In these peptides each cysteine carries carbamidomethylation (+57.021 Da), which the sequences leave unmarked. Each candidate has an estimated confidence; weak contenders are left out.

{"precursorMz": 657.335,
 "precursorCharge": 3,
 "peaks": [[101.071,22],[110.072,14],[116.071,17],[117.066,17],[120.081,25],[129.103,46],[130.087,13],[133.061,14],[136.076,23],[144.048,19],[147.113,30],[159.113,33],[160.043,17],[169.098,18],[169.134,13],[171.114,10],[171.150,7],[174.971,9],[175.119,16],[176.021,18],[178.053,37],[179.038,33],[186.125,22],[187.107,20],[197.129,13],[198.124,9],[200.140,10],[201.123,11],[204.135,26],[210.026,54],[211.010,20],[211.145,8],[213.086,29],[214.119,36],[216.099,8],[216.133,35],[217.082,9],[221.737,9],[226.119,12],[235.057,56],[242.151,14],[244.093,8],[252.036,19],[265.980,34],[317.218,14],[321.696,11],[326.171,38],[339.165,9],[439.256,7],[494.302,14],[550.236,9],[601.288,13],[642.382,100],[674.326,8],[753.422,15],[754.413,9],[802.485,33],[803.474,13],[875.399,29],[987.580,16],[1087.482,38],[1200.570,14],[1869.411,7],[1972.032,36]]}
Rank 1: GSGPNHPIDPDLQPVEIGK
ID confidence: 90%
Theoretical neutral mass: 1968.9905 Da | Matched intensity: 39% | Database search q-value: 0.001 | Precursor neutral mass: 1968.983 Da | Residues whose order the peaks leave open: G1-H6, P7-D9, P10-D11, P14-E16
Interpreted peaks: immonium Q 101.07; immonium H 110.07; a2 117.07; y1-18 129.10; y1-17 130.09; y1 147.11; y3^2+ 159.11; y2-18 186.13; y2-17 187.11; y2 204.14; y3 317.22; y6^2+ 321.70; int. PID 326.17; int. PVEI 439.26; b6 550.24; y6 642.38; int. PNHPID 674.33; y7-17 753.42; b9 875.40; b11 1087.48; b12 1200.57

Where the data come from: Peptides were generated by digestion with trypsin. Data acquired on Orbitrap Fusion. Multiply charged fragments may be listed at their singly charged m/z, since the data were charge-deconvoluted.